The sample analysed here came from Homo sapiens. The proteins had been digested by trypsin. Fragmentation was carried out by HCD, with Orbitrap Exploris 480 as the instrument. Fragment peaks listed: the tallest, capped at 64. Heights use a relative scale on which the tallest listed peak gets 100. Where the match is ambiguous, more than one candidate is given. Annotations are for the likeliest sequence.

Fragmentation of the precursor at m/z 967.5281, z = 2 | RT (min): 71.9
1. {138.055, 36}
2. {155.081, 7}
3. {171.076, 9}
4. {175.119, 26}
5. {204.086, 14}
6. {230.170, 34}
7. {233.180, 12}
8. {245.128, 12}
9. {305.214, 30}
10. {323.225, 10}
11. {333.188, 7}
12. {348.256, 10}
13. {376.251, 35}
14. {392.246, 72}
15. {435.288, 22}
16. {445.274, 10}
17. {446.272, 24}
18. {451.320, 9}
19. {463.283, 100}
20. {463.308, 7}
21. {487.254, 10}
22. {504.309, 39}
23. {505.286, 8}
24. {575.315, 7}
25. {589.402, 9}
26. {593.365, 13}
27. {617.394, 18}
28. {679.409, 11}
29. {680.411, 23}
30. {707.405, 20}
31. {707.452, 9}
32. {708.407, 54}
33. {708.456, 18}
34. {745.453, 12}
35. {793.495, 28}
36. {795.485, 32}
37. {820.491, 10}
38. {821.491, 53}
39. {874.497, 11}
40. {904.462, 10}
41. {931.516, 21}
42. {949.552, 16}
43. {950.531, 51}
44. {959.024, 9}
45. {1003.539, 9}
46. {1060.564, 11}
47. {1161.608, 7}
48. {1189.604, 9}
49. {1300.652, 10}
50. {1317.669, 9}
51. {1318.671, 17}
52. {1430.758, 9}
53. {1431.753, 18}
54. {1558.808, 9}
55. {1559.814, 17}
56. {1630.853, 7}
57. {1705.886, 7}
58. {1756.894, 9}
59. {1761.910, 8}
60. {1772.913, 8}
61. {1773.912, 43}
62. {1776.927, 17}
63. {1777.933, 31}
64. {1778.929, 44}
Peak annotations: y1 = 175.119, y3 = 333.188, y4 = 446.272, y5 = 575.315, y9 = 931.516, y11 = 1189.604, y12 = 1317.669, y13 = 1430.758, y14 = 1558.808, b1 = 376.251, b2 = 504.309, b3 = 617.394, b4 = 745.453, b5 = 874.497, b6 = 1003.539, b7 = 1060.564, b8 = 1161.608, y12-NH3 = 1300.652, a1 = 348.256, a3 = 589.402, p-NH3(2+) = 959.024, whole tag = 305.214
Interpretation: [+304.2071]-AQIQEEGTVVELTGR, probability 0.99
PTMs: a TMTpro tag on the N-terminus
Intensity explained: 26%
Protein: Alpha-2-macroglobulin (A2M, P01023)
Species: Homo sapiens
Observed mass: 1933.042 Da
Termini: one end was not made by the enzyme